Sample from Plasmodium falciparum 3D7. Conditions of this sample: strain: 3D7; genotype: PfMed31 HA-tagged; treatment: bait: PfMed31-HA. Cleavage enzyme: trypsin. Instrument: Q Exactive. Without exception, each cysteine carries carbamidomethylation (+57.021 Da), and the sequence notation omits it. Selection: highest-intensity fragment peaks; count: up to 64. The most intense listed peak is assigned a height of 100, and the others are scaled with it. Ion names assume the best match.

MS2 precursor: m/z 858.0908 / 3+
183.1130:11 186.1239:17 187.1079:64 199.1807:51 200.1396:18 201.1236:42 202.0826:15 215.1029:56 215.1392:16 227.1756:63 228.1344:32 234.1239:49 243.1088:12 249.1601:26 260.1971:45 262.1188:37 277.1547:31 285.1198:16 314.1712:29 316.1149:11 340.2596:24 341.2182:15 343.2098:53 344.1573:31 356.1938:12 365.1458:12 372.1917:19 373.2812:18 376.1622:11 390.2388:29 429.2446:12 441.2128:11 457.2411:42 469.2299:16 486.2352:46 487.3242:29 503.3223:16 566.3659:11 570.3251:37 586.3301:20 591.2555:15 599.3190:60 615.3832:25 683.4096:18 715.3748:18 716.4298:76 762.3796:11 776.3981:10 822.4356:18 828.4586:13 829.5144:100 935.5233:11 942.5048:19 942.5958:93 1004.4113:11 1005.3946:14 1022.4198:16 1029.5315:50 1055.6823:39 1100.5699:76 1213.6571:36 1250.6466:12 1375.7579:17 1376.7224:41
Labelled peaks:
- y(2) +LK, 260.1971
- y(3) +I, 373.2812
- y(4) +N, 487.3242
- y(5) +Q, 615.3832
- y(6) +T, 716.4298
- y(7) +I, 829.5144
- y(8) +I, 942.5958
- y(9) +L, 1055.6823
- b(2) +NF, 262.1188
- b(3) +N, 376.1622
- b(5) +NT, 591.2555
- b(9), 1022.4198
- b(9)-H2O, 1004.4113
- b(9)-NH3, 1005.3946
- a(2), 234.1239
- internal LII, 340.2596
- internal NIL, 341.2182
- internal TQN, 344.1573
- internal QNI, 356.1938
- internal SNY, 365.1458
- internal YLI, 390.2388
- internal ITQN, 457.2411
- internal YLII, 503.3223
Rank 1: NFNNTSNTEMSNYLIITQNILK, probability 99%
Modified residues: none
Chemical formula: C111H178N30O38S
Calculated monoisotopic mass: 2571.2639 Da
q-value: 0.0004
Observed mass: 2571.251 Da
Stretches of unproven order: N1-F2, N4-T5, S6-E9, M10-Y13, L21-K22